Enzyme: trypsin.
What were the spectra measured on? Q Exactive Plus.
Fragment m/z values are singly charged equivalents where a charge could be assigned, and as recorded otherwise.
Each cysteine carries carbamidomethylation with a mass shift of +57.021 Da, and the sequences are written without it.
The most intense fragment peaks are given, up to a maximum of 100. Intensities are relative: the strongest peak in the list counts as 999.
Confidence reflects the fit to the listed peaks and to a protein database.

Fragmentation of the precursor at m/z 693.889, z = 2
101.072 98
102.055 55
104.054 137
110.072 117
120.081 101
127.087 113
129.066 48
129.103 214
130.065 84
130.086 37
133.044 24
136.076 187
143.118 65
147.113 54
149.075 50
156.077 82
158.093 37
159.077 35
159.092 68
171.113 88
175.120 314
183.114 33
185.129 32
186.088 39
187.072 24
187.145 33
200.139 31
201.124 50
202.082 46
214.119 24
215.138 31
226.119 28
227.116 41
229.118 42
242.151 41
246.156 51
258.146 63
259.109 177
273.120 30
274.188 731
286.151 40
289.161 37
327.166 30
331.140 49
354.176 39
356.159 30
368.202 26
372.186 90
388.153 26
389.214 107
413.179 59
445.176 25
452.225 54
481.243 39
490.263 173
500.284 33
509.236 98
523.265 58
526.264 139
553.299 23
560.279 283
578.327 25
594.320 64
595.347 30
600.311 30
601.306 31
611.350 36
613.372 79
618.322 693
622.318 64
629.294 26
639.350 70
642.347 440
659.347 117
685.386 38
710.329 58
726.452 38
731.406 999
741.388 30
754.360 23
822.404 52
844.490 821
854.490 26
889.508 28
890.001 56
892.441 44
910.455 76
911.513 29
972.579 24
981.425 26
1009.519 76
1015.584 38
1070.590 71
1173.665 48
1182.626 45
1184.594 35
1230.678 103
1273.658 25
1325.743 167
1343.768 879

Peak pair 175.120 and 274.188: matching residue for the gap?
The difference is 99.068, which corresponds to valine (V), residue mass 99.068.

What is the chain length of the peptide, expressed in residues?
12 residues in total.

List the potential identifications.
LGSNK[Carbamyl]LIQTDVR
Conf.: 90%
Runners-up: none

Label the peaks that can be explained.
[(175.120, "y1"), (274.188, "y2"), (389.214, "y3"), (490.263, "y4"), (618.322, "y5"), (731.406, "y6"), (844.490, "y7"), (1015.584, "y8"), (171.113, "b2"), (258.146, "b3"), (372.186, "b4"), (158.093, "y1-NH3"), (600.311, "y5-H2O"), (354.176, "b4-H2O"), (526.264, "b5-NH3"), (639.350, "b6-NH3"), (143.118, "a2"), (202.082, "int SN"), (242.151, "int IQ"), (286.151, "int NK[Carbamyl]"), (101.072, "Q immonium")]